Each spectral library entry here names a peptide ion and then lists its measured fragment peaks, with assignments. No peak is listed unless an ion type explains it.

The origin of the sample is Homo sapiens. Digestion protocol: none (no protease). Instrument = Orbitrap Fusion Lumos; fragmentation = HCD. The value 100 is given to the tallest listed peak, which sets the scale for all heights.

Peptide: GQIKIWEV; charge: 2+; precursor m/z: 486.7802
118.0863	100	y1+
159.0918	49	immonium W
169.0607	52	b2-NH3+
186.0873	94	b2+
229.1183	96	y2-H2O+
242.1864	29	int IK
299.1713	26	b3+
316.1289	24	int WE
355.2694	15	int IKI
429.2130	15	int IWE
433.2086	15	y3+
522.3393	17	b5-H2O+
540.3502	47	b5+
557.3088	21	int KIWE
674.3881	29	y5+
726.4267	41	b6+
787.4697	55	y6+
855.4721	43	b7+
Est. probability: 0.99

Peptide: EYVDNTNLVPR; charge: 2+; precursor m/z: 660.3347
136.0759	19	immonium Y
175.1187	12	y1+
265.1182	56	a2+
272.1716	67	y2+
275.1031	10	b2-H2O+
293.1129	30	b2+
371.2403	18	y3+
484.3233	8	y4+
514.2758	10	y9++
598.3685	20	y5+
699.4150	26	y6+
796.4359	8	y7-NH3+
813.4611	28	y7+
910.4755	10	y8-H2O+
911.4582	15	y8-NH3+
928.4848	100	y8+
1027.5496	63	y9+
Est. probability: 0.99

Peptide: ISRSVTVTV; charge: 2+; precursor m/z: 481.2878
118.0864	18	y1+
173.1286	17	a2+
201.1235	21	b2+
219.1341	70	y2+
413.7432	4	b8-H2O++
422.7484	10	b8++
472.2830	9	parent-H2O++
515.3300	5	a5+
543.3253	10	b5+
616.3793	5	a6+
626.3625	19	b6-H2O+
644.3732	45	b6+
715.4469	55	a7+
725.4332	5	b7-H2O+
743.4418	100	b7+
816.4944	10	a8+
826.4791	19	b8-H2O+
844.4894	35	b8+
848.4846	5	y8+
Est. probability: 0.99